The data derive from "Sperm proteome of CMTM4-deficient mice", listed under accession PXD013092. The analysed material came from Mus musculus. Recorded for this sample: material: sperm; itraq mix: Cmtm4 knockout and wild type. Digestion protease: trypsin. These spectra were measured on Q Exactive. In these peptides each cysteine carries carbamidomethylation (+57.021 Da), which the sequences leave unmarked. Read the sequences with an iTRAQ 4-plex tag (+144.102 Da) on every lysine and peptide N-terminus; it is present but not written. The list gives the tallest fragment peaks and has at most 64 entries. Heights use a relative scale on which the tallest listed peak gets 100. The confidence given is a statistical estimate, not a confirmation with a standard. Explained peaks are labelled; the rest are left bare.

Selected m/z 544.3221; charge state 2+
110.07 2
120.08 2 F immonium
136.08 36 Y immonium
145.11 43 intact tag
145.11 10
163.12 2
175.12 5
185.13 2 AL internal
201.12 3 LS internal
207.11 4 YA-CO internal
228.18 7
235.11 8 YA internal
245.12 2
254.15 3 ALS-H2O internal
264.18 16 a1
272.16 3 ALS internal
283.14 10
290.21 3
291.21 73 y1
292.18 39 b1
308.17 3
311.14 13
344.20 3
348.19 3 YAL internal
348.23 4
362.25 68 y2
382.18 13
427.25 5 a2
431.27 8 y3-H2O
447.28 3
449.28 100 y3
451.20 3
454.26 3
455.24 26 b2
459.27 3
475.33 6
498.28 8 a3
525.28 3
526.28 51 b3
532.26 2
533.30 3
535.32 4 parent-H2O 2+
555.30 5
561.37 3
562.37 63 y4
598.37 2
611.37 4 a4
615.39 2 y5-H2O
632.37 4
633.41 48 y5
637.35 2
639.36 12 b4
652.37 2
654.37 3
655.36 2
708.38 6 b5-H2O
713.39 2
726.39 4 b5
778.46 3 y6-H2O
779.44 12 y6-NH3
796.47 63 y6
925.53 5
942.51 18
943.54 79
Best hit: FYALSAK (99%)
Calculated monoisotopic mass: 1086.6317 Da
Precursor error: -1.9 ppm
Share of listed intensity explained: 76%
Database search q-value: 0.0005
Neutral mass: 1086.630 Da
Order taken from the database: none